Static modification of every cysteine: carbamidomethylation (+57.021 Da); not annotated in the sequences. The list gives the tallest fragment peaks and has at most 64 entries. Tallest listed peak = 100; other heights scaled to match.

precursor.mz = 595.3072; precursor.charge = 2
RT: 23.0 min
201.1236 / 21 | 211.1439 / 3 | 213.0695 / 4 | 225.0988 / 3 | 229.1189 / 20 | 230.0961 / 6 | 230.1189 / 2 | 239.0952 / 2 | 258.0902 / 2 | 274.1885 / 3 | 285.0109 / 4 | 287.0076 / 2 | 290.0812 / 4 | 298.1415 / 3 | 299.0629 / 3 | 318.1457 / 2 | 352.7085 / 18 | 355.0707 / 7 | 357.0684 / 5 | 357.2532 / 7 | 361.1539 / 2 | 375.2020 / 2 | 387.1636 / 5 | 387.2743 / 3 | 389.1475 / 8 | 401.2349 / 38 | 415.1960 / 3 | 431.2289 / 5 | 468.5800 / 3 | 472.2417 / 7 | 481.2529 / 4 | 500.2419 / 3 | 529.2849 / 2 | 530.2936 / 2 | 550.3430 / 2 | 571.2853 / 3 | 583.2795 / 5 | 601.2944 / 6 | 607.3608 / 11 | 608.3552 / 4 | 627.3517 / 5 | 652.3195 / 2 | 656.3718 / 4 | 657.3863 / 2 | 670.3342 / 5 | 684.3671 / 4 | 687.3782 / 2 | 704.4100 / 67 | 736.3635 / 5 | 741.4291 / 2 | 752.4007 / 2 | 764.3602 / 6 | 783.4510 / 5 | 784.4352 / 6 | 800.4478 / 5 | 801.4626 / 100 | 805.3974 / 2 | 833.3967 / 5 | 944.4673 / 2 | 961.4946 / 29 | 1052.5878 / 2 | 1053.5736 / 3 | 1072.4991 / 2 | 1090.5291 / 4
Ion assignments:
274.1885 → y2
387.2743 → y3
550.3430 → y4
607.3608 → y5
704.4100 → y6
352.7085 → y6^2
801.4626 → y7
401.2349 → y7^2
961.4946 → y8
481.2529 → y8^2
1090.5291 → y9
229.1189 → b2
389.1475 → b3
687.3782 → y6-NH3
784.4352 → y7-NH3
944.4673 → y8-NH3
201.1236 → a2
361.1539 → a3
230.0961 → internal CP-CO
258.0902 → internal CP
290.0812 → internal EC
318.1457 → internal PGY
415.1960 → internal PPGY
431.2289 → internal PGYI
627.3517 → internal PPGYIV
Candidate: VECPPGYIVR (prob. 99%)
Modifications: only the fixed ones | Elemental formula: C53H84N14O15S | Cleavages seen: 8 of 9 | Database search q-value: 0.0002 | Observed mass: 1188.600 Da

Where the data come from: Species: Galleria mellonella. Sample conditions: material: saliva; time: larva; medium: beeswax. Peptides were generated by digestion with trypsin. The peptides were measured on Q Exactive HF.